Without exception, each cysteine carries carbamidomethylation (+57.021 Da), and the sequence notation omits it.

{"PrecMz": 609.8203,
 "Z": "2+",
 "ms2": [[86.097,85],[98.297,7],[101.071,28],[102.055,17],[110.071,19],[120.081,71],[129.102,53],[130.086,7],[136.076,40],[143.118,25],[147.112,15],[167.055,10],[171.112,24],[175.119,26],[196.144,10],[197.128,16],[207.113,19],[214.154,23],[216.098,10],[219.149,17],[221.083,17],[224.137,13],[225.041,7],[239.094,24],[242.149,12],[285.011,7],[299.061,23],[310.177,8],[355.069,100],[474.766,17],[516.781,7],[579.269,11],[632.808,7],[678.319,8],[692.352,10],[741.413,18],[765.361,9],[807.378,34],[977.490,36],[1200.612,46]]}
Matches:
1) QLAVDLSTSER (confident, 99%)
PTMs: none
Molecular formula: C50H87N15O20
Calculated monoisotopic mass: 1217.6252 Da
Mass error: +0.7 ppm
Bond coverage: 5 of 10
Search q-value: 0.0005
Residues the ladder does not order: Q1-L2, A3-V4, S7-E10
Ion assignments: 86.097 is immonium L/I, 977.490 is y9, 807.378 is y7, 101.071 is a1, 175.119 is y1, 214.154 is a2, 102.055 is immonium E, 224.137 is b2-18, 242.149 is b2, 579.269 is y5, 692.352 is y6

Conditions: Taxonomy: Arabidopsis thaliana. Sample details: material: seedlings; time: 14 days; extract: anti-GFP co-immunoprecipitate. Enzyme: trypsin. Acquired on Q Exactive. Processing: isotope clusters collapsed and converted to charge 1; other peaks left as measured.